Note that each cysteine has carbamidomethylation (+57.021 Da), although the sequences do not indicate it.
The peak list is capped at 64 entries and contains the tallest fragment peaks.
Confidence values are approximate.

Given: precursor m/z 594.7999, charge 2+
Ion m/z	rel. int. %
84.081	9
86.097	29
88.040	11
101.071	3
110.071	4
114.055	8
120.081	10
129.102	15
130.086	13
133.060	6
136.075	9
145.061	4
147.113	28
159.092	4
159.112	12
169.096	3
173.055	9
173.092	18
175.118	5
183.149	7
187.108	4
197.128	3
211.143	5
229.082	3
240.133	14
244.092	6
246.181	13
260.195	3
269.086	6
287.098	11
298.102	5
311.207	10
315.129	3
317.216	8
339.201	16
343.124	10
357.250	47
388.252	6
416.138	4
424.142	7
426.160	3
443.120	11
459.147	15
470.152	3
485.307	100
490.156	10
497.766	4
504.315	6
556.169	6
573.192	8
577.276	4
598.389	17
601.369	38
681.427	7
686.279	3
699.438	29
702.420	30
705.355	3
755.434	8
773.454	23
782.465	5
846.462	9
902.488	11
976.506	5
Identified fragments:
* 147.113 = y1+ +K
* 246.181 = y2+ +V
* 317.216 = y3+ +A
* 388.252 = y4+ +A
* 485.307 = y5+ +P
* 598.389 = y6+ +I
* 699.438 = y7+ +T
* 846.462 = y8+ +M(ox)
* 114.055 = b1+ +(ac)-A
* 229.082 = b2+ +D
* 343.124 = b3+ +N
* 490.156 = b4+ +M(ox)
* 129.102 = y1-H2O+
* 130.086 = y1-NH3+
* 681.427 = y7-H2O+
* 426.160 = b4-CH4SO+
* 573.192 = b5-H2O+
* 686.279 = b6-H2O+
* 315.129 = a3+
* 169.096 = internal PA
* 183.149 = internal IP-CO
* 211.143 = internal IP
* 240.133 = internal PAA
* 339.201 = internal PAAV
* 84.081 = immonium K-NH3
* 86.097 = immonium L/I
* 88.040 = immonium D
Top candidate: (ac)-ADNM(ox)TIPAAVK - 0.99
PTMs: acetylation on the N-terminus and oxidation on M4; Precursor mass error: -0.3 ppm; Cleavages seen: 10 of 10; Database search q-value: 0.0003; Order taken from the database: none

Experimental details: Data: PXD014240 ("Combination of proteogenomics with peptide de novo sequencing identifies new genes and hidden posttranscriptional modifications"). Sample: Sordaria macrospora. Experimental condition: strain: R19027 (wild type); genotype: wild type; genome: PRJNA391581; material: mycelium; time: 7 days; medium: BMM liquid medium; method: trypsin digestion, pH 8. Protease for the digest: trypsin.